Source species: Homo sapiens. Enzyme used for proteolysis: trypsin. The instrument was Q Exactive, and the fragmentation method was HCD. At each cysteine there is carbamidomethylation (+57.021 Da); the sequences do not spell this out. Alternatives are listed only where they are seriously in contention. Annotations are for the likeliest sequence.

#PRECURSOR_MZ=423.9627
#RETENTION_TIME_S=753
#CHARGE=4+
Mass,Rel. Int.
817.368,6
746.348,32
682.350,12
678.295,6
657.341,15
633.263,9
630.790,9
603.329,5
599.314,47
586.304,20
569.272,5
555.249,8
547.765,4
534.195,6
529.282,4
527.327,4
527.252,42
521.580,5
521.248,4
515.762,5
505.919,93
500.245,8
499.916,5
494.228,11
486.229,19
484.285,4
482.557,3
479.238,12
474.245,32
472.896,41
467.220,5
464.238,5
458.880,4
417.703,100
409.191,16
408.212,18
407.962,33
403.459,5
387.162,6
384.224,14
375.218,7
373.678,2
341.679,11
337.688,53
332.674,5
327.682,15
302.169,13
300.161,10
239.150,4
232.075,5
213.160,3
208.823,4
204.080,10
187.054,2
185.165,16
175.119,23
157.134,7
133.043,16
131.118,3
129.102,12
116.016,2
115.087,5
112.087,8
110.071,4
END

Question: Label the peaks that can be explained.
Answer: y1 = 175.119; y5 = 603.329; y5²⁺ = 302.169; y6²⁺ = 337.688; y7²⁺ = 417.703; y8²⁺ = 474.245; y9²⁺ = 547.765; y12³⁺ = 494.228; y13³⁺ = 527.252; b2 = 213.160; b4 = 484.285; b5 = 599.314; b5²⁺ = 300.161; b6 = 746.348; b6²⁺ = 373.678; y4-NH3 = 529.282; y5-NH3 = 586.304; y6-NH3 = 657.341; y7-NH3 = 817.368; y7-NH3²⁺ = 409.191; y9-CH4SO²⁺ = 515.762; b6-CH4SO = 682.350; a2 = 185.165; precursor-CH4SO⁴⁺ = 407.962; int. CA-CO = 204.080; int. CA = 232.075; int. RDD = 387.162; int. VRDD = 486.229; int. RDDM(ox) = 534.195; imm(R-NH3) = 112.087; imm(C(cam)) = 133.043; precursor-CH4SO⁴⁺ isotope = 408.212

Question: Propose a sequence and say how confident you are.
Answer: IVRDDM(ox)LCAGNTRR
P(correct): 99%
Lower-ranked matches: none